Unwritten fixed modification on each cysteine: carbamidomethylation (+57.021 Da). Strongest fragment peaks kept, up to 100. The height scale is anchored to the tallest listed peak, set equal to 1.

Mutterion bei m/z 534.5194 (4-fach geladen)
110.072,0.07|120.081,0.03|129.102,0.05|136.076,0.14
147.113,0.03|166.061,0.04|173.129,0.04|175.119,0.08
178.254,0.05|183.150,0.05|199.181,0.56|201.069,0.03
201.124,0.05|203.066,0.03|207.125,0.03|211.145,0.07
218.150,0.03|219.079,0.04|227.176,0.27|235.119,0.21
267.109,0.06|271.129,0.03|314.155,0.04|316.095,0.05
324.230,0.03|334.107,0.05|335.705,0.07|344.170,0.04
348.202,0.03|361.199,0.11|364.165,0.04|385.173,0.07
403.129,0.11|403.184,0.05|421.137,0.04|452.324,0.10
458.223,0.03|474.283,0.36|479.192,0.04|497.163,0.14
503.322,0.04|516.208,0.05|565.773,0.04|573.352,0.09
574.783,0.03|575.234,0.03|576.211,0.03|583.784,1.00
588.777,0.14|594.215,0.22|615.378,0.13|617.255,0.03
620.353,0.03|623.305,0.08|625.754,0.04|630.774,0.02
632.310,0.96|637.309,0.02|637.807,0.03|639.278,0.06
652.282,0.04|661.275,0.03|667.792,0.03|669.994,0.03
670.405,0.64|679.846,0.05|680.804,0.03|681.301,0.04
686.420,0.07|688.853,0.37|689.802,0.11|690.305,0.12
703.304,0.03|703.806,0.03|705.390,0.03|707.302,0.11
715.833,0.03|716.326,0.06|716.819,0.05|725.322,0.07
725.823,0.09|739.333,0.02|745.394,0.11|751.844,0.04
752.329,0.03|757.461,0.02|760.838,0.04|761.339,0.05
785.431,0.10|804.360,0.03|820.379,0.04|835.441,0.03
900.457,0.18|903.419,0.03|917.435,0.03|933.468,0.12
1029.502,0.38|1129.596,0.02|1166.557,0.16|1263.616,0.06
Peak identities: 147.113 [y1 +K] | 218.150 [y2 +A] | 503.322 [y5 +TAL] | 705.390 [y7 +AM] | 639.278 [y12(2+)] | 689.802 [y13(2+) +T] | 725.322 [y14(2+) +A] | 760.838 [y15(2+) +A] | 452.324 [b4] | 615.378 [b5 +Y] | 686.420 [b6 +A] | 757.461 [b7 +A] | 715.833 [b13(2+)] | 129.102 [y1-H2O] | 201.124 [y2-NH3] | 630.774 [y12-NH3(2+)] | 680.804 [y13-H2O(2+)] | 681.301 [y13-NH3(2+)] | 716.326 [y14-H2O(2+)] | 716.819 [y14-NH3(2+)] | 751.844 [y15-H2O(2+)] | 752.329 [y15-NH3(2+)] | 136.076 [imm. Y] | 690.305 [y13(2+) iso1] | 725.823 [y14(2+) iso1] | 761.339 [y15(2+) iso1]
Sequences that fit: {"KPLLYAATGANYEAMTALAK with a calcium ion in place of two protons (+37.947 Da) (unlocalised)": "low"}

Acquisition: This one is from Moorella thermoacetica ATCC 39073. Enzyme used for proteolysis: trypsin. The measurements used Orbitrap Fusion Lumos as the mass spectrometer and HCD for fragmentation.